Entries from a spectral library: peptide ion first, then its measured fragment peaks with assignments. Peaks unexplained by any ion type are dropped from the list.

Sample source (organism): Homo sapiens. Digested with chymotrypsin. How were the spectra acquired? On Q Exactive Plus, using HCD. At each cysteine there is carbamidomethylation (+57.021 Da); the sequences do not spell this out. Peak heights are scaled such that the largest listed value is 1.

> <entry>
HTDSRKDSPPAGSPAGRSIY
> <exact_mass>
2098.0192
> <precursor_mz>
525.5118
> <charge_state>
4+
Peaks
110.0715,0.66 = H immonium
136.0756,0.21 = Y immonium
141.1025,0.11 = int(PA-CO)
169.0979,0.07 = int(PA)
182.0808,0.22 = y1+
212.0850,0.17 = b4-H2O++
239.1135,0.15 = b2+
342.1654,0.06 = b9+++
354.1404,0.13 = b3+
374.5156,0.05 = b10+++
382.2082,1.00 = y7++
480.7477,0.05 = y10-H2O++
512.7440,0.07 = b9++
595.3188,0.38 = y5+
596.7908,0.13 = b11++
602.2939,0.05 = b18+++
616.2911,0.14 = b12-H2O++
625.3005,0.24 = b12++
648.3492,0.05 = y6-H2O+
659.8085,0.30 = b13-H2O++
666.3560,0.70 = y6+
668.8135,0.24 = b13++
763.4089,0.68 = y7+
907.4619,0.07 = y9+
P(correct): 0.99

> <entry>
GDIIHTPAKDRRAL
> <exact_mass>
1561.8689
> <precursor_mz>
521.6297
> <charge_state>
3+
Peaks
110.0713,0.23 = H immonium
145.0620,0.03 = a2+
173.0554,0.04 = b2+
199.1086,0.02 = int(TP)
201.1239,0.03 = int(DI-CO)
229.1202,0.02 = int(DI)
239.1135,0.11 = int(HT)
251.1495,0.06 = int(IH)
258.1460,0.08 = a3+
258.1754,0.12 = y4++
286.1390,0.33 = b3+
371.2306,0.02 = a4+
399.2247,0.03 = b4+
426.5849,0.10 = y11+++
463.7793,0.23 = y8++
502.6215,0.06 = y13+++
505.2982,0.02 = y9-H2O++
505.7899,0.04 = y9-NH3++
508.2868,0.05 = a5+
514.3035,0.39 = y9++
515.3474,0.10 = y4+
515.6241,0.08 = precursor-H2O+++
515.9568,0.09 = precursor-NH3+++
536.2835,0.04 = b5+
573.8271,0.22 = y10-H2O++
582.8320,1.00 = y10++
630.3724,0.04 = y5+
637.3313,0.02 = b6+
639.3749,0.42 = y11++
695.9149,0.07 = y12++
908.5299,0.02 = y8-H2O+
909.5309,0.05 = y8-NH3+
926.5389,0.02 = y8+
1010.5611,0.02 = y9-NH3+
P(correct): 0.99